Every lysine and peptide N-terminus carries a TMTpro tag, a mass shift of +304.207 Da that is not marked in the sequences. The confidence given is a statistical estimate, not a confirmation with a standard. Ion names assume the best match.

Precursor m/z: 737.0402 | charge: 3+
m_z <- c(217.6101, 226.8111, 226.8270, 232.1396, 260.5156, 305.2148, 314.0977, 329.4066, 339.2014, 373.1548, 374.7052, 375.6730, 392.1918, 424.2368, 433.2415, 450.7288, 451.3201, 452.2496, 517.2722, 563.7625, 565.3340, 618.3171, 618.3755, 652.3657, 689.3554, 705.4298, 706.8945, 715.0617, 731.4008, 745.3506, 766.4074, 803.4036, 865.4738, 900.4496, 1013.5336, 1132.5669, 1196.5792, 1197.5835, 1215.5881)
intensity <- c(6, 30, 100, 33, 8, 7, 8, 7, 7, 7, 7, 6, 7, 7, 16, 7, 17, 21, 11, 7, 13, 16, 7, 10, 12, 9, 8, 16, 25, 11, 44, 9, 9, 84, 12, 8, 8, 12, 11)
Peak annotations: {"y9": 900.4496, "b4": 766.4074, "y2": 232.1396, "b1": 452.2496, "y6": 618.3171, "b2": 565.3340, "y7": 689.3554, "y12-H2O": 1197.5835, "y10": 1013.5336, "y5": 517.2722, "y12": 1215.5881, "b3": 652.3657, "b5": 865.4738, "y8": 803.4036, "b8": 1196.5792, "y9++": 450.7288, "intact tag": 305.2148}
Interpretation: M(+15.99)LSNVESDLPNATVADGR
P(correct): 99%
Runners-up: n/a
Mods: oxidation on M1; Monoisotopic mass: 2208.1017 Da; Matched intensity: 50%; Cleavages seen: 13 of 17; Protein match: Putative Flp pilus-assembly TadG-like N-terminal domain-containing protein (Bd0148, Q6MRD9); Residues: 321-338; Measured neutral mass: 2208.099 Da

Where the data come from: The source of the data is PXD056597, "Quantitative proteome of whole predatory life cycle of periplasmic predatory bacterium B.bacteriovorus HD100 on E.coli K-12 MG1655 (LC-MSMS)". The sample was prepared from Bdellovibrio bacteriovorus HD100. Sample conditions: strain: HD100 and K-12 MG1655; material: cell pellet; genotype: wild type; medium: Ca/HEPES buffer. Protein digestion was performed with trypsin. Tandem mass spectra were obtained on Orbitrap Fusion Lumos.